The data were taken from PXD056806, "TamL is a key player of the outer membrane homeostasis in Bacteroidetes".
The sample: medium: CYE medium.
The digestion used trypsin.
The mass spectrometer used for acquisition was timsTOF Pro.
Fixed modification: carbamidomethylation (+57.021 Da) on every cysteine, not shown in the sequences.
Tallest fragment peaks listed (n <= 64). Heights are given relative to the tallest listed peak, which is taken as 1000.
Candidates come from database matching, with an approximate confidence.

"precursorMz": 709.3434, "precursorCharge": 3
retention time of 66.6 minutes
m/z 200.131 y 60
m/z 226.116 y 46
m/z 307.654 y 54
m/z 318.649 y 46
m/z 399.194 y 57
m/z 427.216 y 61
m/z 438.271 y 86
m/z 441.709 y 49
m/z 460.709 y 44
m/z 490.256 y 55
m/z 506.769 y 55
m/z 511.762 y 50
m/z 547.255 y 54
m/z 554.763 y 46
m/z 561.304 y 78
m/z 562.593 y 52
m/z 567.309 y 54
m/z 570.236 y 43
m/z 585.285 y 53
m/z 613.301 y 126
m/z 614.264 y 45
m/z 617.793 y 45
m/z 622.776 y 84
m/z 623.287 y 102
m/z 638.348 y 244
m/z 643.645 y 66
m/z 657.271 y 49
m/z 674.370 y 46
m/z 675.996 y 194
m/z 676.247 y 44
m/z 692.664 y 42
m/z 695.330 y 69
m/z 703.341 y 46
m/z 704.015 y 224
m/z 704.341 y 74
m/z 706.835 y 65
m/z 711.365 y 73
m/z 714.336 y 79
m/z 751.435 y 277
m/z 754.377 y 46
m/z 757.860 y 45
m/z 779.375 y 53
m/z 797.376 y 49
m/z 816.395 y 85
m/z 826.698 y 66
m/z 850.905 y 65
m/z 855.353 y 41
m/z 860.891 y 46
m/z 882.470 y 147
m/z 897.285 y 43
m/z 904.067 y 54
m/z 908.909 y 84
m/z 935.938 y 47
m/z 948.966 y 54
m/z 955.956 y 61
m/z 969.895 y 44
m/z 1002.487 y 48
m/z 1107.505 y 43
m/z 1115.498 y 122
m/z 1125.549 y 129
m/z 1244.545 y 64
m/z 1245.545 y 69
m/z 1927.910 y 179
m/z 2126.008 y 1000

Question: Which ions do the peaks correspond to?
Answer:
- 2126.008: precursor
- 751.435: y6
- 638.348: y5
- 1927.910: y16
- 882.470: y7
- 1125.549: y9
- 613.301: b5
- 1115.498: b10
- 438.271: y3
- 714.336: b6
- 1245.545: b11 isotope
- 706.835: y12 2+
- 1244.545: b11
- 427.216: b4
- 955.956: y16-NH3 2+
- 567.309: y4
- 797.376: b7-H2O
- 554.763: y9-NH3 2+
- 703.341: precursor-H2O 3+

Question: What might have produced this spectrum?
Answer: TPIDWTTADNEMLAEYKK, secure

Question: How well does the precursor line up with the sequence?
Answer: Theoretical m/z = 709.3419, thus error = +2.2 ppm.

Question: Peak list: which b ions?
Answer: b4, b5, b6, b10 and b11.